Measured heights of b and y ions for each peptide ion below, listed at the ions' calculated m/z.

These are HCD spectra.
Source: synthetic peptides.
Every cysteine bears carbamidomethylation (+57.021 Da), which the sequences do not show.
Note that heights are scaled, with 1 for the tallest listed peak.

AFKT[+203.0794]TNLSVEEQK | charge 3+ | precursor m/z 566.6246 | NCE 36
147.113 / 0.360 = y1
219.113 / 0.250 = b2
275.171 / 0.520 = y2
347.208 / 0.150 = b3
404.214 / 0.420 = y3
533.257 / 0.750 = y4
632.325 / 0.410 = y5
719.357 / 1.000 = y6
740.380 / 0.020 = y11++
832.441 / 0.300 = y7
946.484 / 0.360 = y8
1047.532 / 0.680 = y9

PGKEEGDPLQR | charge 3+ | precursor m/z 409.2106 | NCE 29
155.081 / 0.050 = b2
175.119 / 0.160 = y1
257.161 / 0.480 = y4++
271.134 / 0.050 = b5++
283.176 / 0.070 = b3
299.645 / 0.040 = b6++
303.178 / 0.310 = y2
357.159 / 0.300 = b7++
405.685 / 0.040 = b8++
412.219 / 0.050 = b4
416.262 / 0.320 = y3
513.314 / 1.000 = y4
536.275 / 0.020 = y9++
541.262 / 0.040 = b5
564.786 / 0.100 = y10++
598.283 / 0.110 = b6
628.341 / 0.040 = y5
685.363 / 0.050 = y6
713.310 / 0.140 = b7
814.405 / 0.050 = y7
943.448 / 0.060 = y8

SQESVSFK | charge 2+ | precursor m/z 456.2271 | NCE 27
147.113 / 0.050 = y1
216.098 / 0.430 = b2
294.181 / 0.060 = y2
345.140 / 0.050 = b3
381.213 / 0.160 = y3
412.711 / 0.040 = y7++
480.282 / 0.060 = y4
567.314 / 0.290 = y5
696.356 / 1.000 = y6
824.415 / 0.010 = y7

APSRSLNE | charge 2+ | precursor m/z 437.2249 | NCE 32
148.060 / 0.400 = y1
169.097 / 0.130 = b2
262.103 / 0.170 = y2
401.706 / 0.500 = y7++
499.262 / 0.110 = b5
612.346 / 0.280 = b6
618.321 / 0.080 = y5
705.353 / 1.000 = y6
726.389 / 0.270 = b7
802.405 / 0.550 = y7

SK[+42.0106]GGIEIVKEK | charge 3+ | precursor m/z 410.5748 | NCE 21
147.113 / 0.020 = y1
252.163 / 0.020 = y4++
258.145 / 0.180 = b2
276.155 / 0.020 = y2
308.705 / 0.050 = y5++
315.166 / 0.010 = b3
372.188 / 0.020 = b4
373.226 / 0.030 = y6++
404.250 / 0.070 = y3
429.768 / 0.030 = y7++
458.279 / 0.040 = y8++
477.785 / 0.030 = b9++
485.272 / 0.060 = b5
486.790 / 1.000 = y9++
503.319 / 0.150 = y4
542.306 / 0.010 = b10++
571.843 / 0.090 = y10++
614.314 / 0.080 = b6
616.403 / 0.110 = y5
745.445 / 0.070 = y6
826.467 / 0.020 = b8

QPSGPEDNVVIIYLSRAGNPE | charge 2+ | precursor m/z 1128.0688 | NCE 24
245.113 / 0.268 = y2
359.156 / 0.036 = y3
487.215 / 0.036 = y5
643.316 / 0.036 = y6
730.348 / 0.089 = y7
843.432 / 0.089 = y8
943.486 / 0.036 = y17++
971.997 / 0.018 = y18++
1006.016 / 0.071 = b19++
1006.495 / 0.339 = y9
1015.513 / 0.036 = y19++
1023.474 / 0.018 = b10
1064.039 / 0.036 = y20++
1119.579 / 1.000 = y10
1232.663 / 0.161 = y11
1331.732 / 0.089 = y12
1544.843 / 0.018 = y14

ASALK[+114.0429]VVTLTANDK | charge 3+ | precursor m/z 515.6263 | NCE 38
147.113 / 0.180 = y1
159.076 / 0.250 = b2
230.114 / 0.100 = b3
262.140 / 0.300 = y2
343.198 / 0.100 = b4
376.183 / 0.520 = y3
447.220 / 0.550 = y4
548.267 / 1.000 = y5
585.336 / 0.200 = b5
658.383 / 0.030 = y11++
661.352 / 0.370 = y6
684.404 / 0.230 = b6
762.399 / 0.670 = y7
783.472 / 0.030 = b7
861.468 / 0.230 = y8
960.536 / 0.150 = y9
1202.674 / 0.020 = y10

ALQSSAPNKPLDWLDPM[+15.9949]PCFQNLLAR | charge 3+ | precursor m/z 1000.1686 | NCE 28
175.119 / 0.070 = y1
185.128 / 0.050 = b2
246.156 / 0.080 = y2
313.187 / 0.060 = b3
359.240 / 0.060 = y3
400.219 / 0.040 = b4
472.324 / 0.030 = y4
487.251 / 0.020 = b5
511.266 / 0.010 = y8++
558.288 / 0.040 = b6
559.792 / 0.370 = y9++
586.367 / 0.050 = y5
611.825 / 0.020 = b12++
633.310 / 0.060 = y10++
681.836 / 0.530 = y11++
704.865 / 0.020 = b13++
714.426 / 0.050 = y6
739.350 / 0.050 = y12++
861.494 / 0.110 = y7
897.479 / 0.010 = b9
1021.525 / 0.050 = y8
1107.616 / 0.030 = b11
1115.561 / 0.010 = y18++
1118.578 / 1.000 = y9
1221.109 / 0.050 = y20++
1222.643 / 0.120 = b12
1256.627 / 0.020 = y21++
1265.613 / 0.030 = y10
1300.143 / 0.010 = y22++
1343.659 / 0.020 = y23++
1362.666 / 0.240 = y11
1408.722 / 0.030 = b13
1477.693 / 0.080 = y12
1521.806 / 0.060 = b14
1590.777 / 0.020 = y13
1636.833 / 0.250 = b15

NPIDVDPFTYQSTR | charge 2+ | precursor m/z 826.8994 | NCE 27
212.103 / 0.130 = b2
325.187 / 0.330 = b3
363.199 / 0.040 = y3
440.214 / 0.290 = b4
491.257 / 0.050 = y4
539.282 / 0.130 = b5
654.321 / 0.250 = y5
721.352 / 0.030 = y12++
755.368 / 0.060 = y6
769.878 / 0.180 = y13++
902.437 / 0.040 = y7
999.489 / 1.000 = y8
1114.516 / 0.540 = y9
1213.585 / 0.250 = y10
1328.612 / 0.580 = y11
1441.696 / 0.110 = y12

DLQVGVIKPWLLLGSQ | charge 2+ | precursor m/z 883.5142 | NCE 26
147.076 / 1.000 = y1
229.118 / 0.220 = b2
234.108 / 0.740 = y2
291.130 / 0.280 = y3
357.177 / 0.830 = b3
404.214 / 0.240 = y4
456.245 / 0.240 = b4
513.267 / 0.140 = b5
517.298 / 0.100 = y5
612.335 / 0.360 = b6
625.369 / 0.170 = b11++
681.911 / 0.070 = b12++
725.419 / 0.260 = b7
913.514 / 0.180 = y8
1041.609 / 0.180 = y9
1136.646 / 0.070 = b10
1249.730 / 0.130 = b11
1310.783 / 0.290 = y12
1362.814 / 0.160 = b12
1475.898 / 0.050 = b13